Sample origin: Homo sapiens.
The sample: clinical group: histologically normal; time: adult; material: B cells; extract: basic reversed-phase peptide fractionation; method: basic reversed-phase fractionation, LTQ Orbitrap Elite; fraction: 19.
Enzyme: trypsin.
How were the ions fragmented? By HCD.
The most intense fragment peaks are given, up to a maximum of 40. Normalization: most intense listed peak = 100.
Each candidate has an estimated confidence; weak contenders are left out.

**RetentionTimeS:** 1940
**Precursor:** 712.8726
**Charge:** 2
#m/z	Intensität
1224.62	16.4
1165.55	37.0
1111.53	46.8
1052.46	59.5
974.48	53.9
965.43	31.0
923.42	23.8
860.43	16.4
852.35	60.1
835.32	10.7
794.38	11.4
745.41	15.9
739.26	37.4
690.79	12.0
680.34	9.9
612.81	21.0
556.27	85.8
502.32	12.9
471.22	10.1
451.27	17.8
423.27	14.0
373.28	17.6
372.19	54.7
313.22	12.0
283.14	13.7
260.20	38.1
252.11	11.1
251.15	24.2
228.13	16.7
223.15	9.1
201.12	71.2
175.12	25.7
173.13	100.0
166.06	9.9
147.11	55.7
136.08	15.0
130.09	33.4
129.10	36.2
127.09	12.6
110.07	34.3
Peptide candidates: {"TVIHNDNEELIK": 0.99}
PTMs: none; Calculated monoisotopic mass: 1423.7307 Da; Mass error: -0.0 ppm; Bond coverage: 10 of 11; Precursor neutral mass: 1423.731 Da
Interpreted peaks: immonium H 110.07, y1-H2O 129.10, y1-NH3 130.09, y1 147.11, a2 173.13, b2 201.12, internal IH-CO 223.15, internal IH 251.15, internal HN 252.11, y2 260.20, y3 373.28, a4 423.27, b4 451.27, y4 502.32, y9++ 556.27, y10++ 612.81, b6 680.34, y6 745.41, b7 794.38, y7 860.43, b8 923.42, y8 974.48, b9 1052.46, y9 1111.53, b10 1165.55, y10 1224.62